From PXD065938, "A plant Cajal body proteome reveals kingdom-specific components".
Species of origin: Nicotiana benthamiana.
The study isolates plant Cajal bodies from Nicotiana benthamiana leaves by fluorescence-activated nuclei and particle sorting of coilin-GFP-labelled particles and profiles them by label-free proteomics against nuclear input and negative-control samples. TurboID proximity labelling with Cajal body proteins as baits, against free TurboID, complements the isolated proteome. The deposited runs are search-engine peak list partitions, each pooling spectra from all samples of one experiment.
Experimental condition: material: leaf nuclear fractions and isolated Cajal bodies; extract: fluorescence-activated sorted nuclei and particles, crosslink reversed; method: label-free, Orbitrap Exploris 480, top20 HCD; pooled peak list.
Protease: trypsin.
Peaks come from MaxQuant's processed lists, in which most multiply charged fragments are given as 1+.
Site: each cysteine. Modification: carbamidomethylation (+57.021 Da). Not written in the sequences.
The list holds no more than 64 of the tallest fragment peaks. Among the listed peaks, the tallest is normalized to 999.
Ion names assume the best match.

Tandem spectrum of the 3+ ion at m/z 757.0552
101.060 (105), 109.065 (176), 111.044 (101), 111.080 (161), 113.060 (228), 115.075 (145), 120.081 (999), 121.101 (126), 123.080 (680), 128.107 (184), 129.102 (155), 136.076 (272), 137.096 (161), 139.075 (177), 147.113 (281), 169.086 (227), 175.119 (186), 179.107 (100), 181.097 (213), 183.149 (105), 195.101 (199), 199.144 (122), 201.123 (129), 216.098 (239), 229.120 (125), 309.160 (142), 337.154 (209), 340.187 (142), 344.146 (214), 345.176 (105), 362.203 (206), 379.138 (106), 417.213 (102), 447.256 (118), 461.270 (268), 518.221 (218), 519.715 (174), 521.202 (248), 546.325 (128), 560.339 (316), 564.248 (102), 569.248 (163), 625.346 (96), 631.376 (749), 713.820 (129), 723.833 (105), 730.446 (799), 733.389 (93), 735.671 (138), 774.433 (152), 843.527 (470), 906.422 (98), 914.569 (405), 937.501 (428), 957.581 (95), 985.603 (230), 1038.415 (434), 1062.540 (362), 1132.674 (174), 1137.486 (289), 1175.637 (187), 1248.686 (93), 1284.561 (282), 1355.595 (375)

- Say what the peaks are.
  y1 +K 147.113 | y3 +NT 362.203 | y4 +V 461.270 | y5 +V 560.339 | y6 +A 631.376 | y7 +V 730.446 | y8 +L 843.527 | y9 +A 914.569 | y10 +A 985.603 | y11 +F 1132.674 | b2 +SQ 216.098 | b5 +M[Oxidation]AS 521.202 | b10 1038.415 | b11 +V 1137.486 | b12 +F 1284.561 | b13 +A 1355.595 | y1-H2O 129.102 | y3-NH3 345.176 | internal VV 199.144 | internal PGFTD 518.221 | immonium F 120.081

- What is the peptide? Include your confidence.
  SQM[Oxidation]ASPGFTDVFAALVAVVNTK
Certainty: 99%

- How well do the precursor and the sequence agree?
  Calculated m/z: 757.0559; error: -1.0 ppm.

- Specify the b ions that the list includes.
  b2, b5, b10, b11, b12 and b13.

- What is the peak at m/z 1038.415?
  Ion: b10. m/z: 1038.415. Corresponds to the first 10 residues (SQMASPGFTD), charge 1+.

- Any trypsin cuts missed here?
  It has none.